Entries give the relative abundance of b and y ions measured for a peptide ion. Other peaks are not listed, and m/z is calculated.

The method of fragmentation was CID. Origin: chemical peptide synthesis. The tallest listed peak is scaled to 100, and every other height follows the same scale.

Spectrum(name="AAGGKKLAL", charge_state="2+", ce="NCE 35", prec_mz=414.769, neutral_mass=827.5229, mz=[132.102, 143.081, 200.103, 203.139, 257.124, 313.703, 315.221, 316.223, 343.732, 349.221, 379.250, 385.219, 444.318, 513.314, 572.413, 626.398, 629.434, 686.456, 697.436, 757.493], ab=[5, 11, 2, 7, 2, 7, 2, 2, 100, 15, 51, 3, 4, 5, 3, 13, 5, 33, 9, 1], ann=["y1", "b2", "b3", "y2", "b4", "b7²⁺", "y6²⁺", "y3", "y7²⁺", "b8²⁺", "y8²⁺", "b5", "y4", "b6", "y5", "b7", "y6", "y7", "b8", "y8"])

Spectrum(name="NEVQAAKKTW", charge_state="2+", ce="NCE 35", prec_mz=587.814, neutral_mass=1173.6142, mz=[205.097, 244.093, 306.145, 343.161, 416.737, 434.240, 435.246, 466.272, 471.220, 485.769, 530.793, 542.257, 562.335, 613.294, 633.372, 704.409, 741.389, 832.468, 869.484, 931.536, 970.532], ab=[15, 38, 31, 38, 8, 23, 8, 85, 15, 100, 31, 46, 38, 15, 15, 38, 15, 31, 54, 23, 15], ann=["y1", "b2", "y2", "b3", "y7²⁺", "y3", "b8²⁺", "y8²⁺", "b4", "b9²⁺", "y9²⁺", "b5", "y4", "b6", "y5", "y6", "b7", "y7", "b8", "y8", "b9"])

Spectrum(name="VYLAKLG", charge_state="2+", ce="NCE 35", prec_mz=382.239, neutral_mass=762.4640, mz=[263.139, 317.218, 332.705, 376.223, 388.255, 447.260, 501.340, 664.403], ab=[57, 2, 2, 6, 9, 1, 100, 6], ann=["b2", "y3", "y6²⁺", "b3", "y4", "b4", "y5", "y6"])